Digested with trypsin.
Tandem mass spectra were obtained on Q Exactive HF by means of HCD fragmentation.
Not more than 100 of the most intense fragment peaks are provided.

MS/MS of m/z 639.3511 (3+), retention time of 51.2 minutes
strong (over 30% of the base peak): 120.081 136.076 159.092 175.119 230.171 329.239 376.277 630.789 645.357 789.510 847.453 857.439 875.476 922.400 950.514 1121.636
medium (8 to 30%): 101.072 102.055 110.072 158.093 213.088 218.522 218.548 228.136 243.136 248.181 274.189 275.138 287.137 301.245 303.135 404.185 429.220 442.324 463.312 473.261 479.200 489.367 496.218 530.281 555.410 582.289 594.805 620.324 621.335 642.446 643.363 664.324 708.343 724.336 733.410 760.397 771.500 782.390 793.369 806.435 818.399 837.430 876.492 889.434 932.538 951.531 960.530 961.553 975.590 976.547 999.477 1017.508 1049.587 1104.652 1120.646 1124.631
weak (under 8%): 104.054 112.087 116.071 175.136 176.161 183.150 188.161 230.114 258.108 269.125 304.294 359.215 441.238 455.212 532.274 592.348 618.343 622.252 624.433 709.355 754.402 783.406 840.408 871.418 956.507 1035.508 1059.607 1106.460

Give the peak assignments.
  175.12 y1 +R
  274.19 y2 +V
  532.27 y4 +EE
  645.36 y5 +I
  857.44 y7 +PD
  429.22 y7++
  956.51 y8 +V
  473.26 b2 +(tmt)-NE
  620.32 b3 +F
  733.41 b4 +L
  847.45 b5 +N
  960.53 b6 +L
  1059.61 b7 +V
  158.09 y1-NH3
  840.41 y7-NH3
  932.54 a6
  455.21 int. PDIE
  102.06 Imm-E
  112.09 Imm-R-NH3
  120.08 Imm-F
  230.17 intact tag

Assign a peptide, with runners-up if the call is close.
(tmt)-NEFLNLVPDIEEVR
How sure: 99%
Further peaks fit a co-eluting peptide: (tmt)-VLLSFWER, 2+, precursor 639.88. Ions: b2 442.32, b3 555.41, b5 789.51, y6 837.43, y7 950.51, b6 975.59